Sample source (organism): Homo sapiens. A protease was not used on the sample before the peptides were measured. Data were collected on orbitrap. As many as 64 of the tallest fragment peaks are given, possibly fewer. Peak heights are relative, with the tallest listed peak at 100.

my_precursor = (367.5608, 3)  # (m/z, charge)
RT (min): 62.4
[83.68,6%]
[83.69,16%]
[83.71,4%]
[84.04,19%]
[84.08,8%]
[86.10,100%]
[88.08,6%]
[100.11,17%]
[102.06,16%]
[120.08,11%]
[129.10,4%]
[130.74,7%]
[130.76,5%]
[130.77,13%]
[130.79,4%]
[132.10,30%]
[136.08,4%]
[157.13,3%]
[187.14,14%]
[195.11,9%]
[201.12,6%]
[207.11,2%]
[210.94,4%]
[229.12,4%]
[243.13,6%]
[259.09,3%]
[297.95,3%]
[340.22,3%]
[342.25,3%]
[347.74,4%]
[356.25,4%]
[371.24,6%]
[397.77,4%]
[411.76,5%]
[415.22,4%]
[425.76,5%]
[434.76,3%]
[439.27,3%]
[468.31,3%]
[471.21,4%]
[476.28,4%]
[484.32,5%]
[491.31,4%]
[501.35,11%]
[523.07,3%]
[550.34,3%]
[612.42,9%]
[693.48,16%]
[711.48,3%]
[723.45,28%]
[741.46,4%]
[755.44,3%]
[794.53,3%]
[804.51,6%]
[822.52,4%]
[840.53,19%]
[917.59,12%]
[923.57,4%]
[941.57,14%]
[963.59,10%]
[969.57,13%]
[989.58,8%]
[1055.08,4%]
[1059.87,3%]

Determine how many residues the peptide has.
It contains 9 residues.

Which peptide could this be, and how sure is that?
1. TLRLKVEEL	99%

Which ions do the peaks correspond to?
84.04 (E-H2O immonium), 84.08 (K-NH3 immonium), 86.10 (L/I immonium), 102.06 (E immonium), 132.10 (y1), 187.14 (a2), 201.12 (VE-CO internal), 229.12 (VE internal), 243.13 (y2-H2O), 259.09 (EE internal), 356.25 (b6^2), 371.24 (b3), 411.76 (b7-H2O^2), 434.76 (y7-H2O^2), 476.28 (b8-H2O^2), 484.32 (b4), 491.31 (y8-H2O^2), 612.42 (b5), 693.48 (b6-H2O), 711.48 (b6), 822.52 (b7-H2O), 840.53 (b7), 941.57 (a8), 969.57 (b8)

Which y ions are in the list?
y1.

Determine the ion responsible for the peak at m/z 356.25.
That's b6^2 at m/z 356.25, in other words the first 6 residues (TLRLKV), charge 2+.